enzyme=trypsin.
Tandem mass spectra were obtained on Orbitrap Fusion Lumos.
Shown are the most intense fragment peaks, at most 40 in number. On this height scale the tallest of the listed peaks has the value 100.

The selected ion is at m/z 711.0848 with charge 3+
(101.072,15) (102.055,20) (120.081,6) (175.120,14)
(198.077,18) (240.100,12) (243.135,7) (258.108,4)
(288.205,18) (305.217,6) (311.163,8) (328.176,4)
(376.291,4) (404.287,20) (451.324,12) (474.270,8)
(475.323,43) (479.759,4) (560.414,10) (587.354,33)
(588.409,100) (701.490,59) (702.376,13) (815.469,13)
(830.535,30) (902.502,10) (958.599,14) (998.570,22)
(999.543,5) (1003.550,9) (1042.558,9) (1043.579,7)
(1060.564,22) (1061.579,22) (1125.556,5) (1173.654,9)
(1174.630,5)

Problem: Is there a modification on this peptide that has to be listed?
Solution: Yes: a TMTpro tag on the N-terminus.

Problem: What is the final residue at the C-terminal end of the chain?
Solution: Arginine [R].

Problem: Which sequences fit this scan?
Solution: (+304.21)-VALLEQLGTSLDLGELR
Estimated probability: 99%
Next best: nothing close

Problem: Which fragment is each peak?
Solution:
101.072 → imm(Q)
102.055 → imm(E)
175.120 → y1+
240.100 → int EQ-H2O
243.135 → int LE
258.108 → int EQ
288.205 → y2+
305.217 → intact tag
376.291 → a1+
404.287 → b1+
474.270 → y4+
475.323 → b2+
560.414 → a3+
587.354 → y5+
588.409 → b3+
701.490 → b4+
702.376 → y6+
815.469 → y7+
830.535 → b5+
902.502 → y8+
958.599 → b6+
1003.550 → y9+
1042.558 → y10-H2O+
1060.564 → y10+
1173.654 → y11+

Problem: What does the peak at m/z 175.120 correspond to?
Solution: The ion y1+ gives the peak at m/z 175.120; it corresponds to the last residue (R), charge 1+.